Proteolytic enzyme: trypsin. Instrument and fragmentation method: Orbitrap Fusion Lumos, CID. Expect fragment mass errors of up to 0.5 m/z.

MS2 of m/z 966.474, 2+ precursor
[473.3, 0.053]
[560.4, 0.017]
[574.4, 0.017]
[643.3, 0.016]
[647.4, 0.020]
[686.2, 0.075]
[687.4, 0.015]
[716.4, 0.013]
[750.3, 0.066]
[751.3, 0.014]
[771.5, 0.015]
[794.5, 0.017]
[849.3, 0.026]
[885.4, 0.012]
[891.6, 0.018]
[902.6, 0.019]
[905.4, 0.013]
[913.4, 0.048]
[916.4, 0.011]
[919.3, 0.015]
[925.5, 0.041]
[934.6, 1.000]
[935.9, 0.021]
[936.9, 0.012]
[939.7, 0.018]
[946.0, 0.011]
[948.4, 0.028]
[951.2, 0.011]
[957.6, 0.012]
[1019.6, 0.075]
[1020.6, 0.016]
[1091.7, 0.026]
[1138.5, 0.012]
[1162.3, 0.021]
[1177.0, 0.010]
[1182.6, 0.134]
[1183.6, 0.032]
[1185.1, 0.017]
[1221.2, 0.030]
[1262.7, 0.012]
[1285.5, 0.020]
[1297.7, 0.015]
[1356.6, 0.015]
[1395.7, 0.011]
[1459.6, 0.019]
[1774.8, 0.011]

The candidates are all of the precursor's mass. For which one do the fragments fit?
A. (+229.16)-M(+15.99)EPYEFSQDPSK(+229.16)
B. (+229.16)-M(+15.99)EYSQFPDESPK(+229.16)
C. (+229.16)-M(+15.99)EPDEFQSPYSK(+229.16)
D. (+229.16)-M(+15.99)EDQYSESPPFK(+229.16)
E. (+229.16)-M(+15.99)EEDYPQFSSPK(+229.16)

E; (+229.16)-M(+15.99)EEDYPQFSSPK(+229.16). The matched b and y ions number 1 for A, 4 for B, 0 for C, 2 for D and 12 for E.

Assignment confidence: confident
What each peak is:
1182.6	y8
1019.6	y7
750.3	b4
473.3	y2
913.4	b5
1183.6	y8 M+1
1285.5	b8
647.4	y4
1459.6	b10
560.4	y3
1020.6	y7 M+1
751.3	b4 M+1
1138.5	b7